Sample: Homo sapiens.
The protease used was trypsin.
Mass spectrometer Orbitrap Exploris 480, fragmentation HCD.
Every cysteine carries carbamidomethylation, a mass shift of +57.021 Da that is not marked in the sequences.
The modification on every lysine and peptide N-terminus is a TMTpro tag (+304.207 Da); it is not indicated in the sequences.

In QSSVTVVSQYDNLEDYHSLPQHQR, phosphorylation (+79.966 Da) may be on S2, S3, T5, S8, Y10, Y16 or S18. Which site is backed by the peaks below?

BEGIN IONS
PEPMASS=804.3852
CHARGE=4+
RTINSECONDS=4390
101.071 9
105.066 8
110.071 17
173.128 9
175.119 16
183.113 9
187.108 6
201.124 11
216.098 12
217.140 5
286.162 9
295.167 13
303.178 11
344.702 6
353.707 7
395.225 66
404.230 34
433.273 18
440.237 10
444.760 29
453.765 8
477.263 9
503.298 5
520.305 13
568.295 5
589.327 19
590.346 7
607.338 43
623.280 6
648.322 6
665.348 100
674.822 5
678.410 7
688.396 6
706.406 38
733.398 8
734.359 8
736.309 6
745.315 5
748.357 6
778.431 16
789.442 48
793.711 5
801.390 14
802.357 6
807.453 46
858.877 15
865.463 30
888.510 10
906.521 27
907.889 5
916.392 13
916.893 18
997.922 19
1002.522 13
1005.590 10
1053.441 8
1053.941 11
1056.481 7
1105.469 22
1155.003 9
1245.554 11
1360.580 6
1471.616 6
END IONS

QSSVTVVSQYDNLEDY[Phospho]HSLPQHQR, modified at Y16. y7 at 865.463 and y8 at 1002.522 can be matched with the modification on Y16, but not with it on S18. It is Y16, and not Y10, that fits y13++ at 858.877, y14++ at 916.392 and y9 at 1245.554. Y16, not S8, is consistent with y13++ at 858.877, y14++ at 916.392 and y15++ at 997.922.

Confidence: 99%
Fragment annotation: [(101.071, "imm Q"), (110.071, "imm H"), (173.128, "internal VT-CO"), (175.119, "y1"), (183.113, "internal VT-H2O"), (187.108, "internal SV"), (201.124, "internal VT"), (216.098, "internal SQ"), (303.178, "y2"), (433.273, "b1"), (440.237, "y3"), (520.305, "b2"), (568.295, "y4"), (589.327, "b3-H2O"), (607.338, "b3"), (623.280, "y9++"), (648.322, "y5-NH3"), (665.348, "y5"), (678.410, "a4"), (688.396, "b4-H2O"), (706.406, "b4"), (736.309, "y11-H2O++"), (745.315, "y11++"), (778.431, "y6"), (789.442, "b5-H2O"), (807.453, "b5"), (858.877, "y13++"), (865.463, "y7"), (888.510, "b6-H2O"), (906.521, "b6"), (916.392, "y14++"), (916.893, "y14++ isotope"), (997.922, "y15++"), (1002.522, "y8"), (1005.590, "b7"), (1053.441, "y16-NH3++"), (1053.941, "y16-NH3++ isotope"), (1105.469, "y17++"), (1155.003, "y18++"), (1245.554, "y9"), (1360.580, "y10"), (1471.616, "y11-H2O")]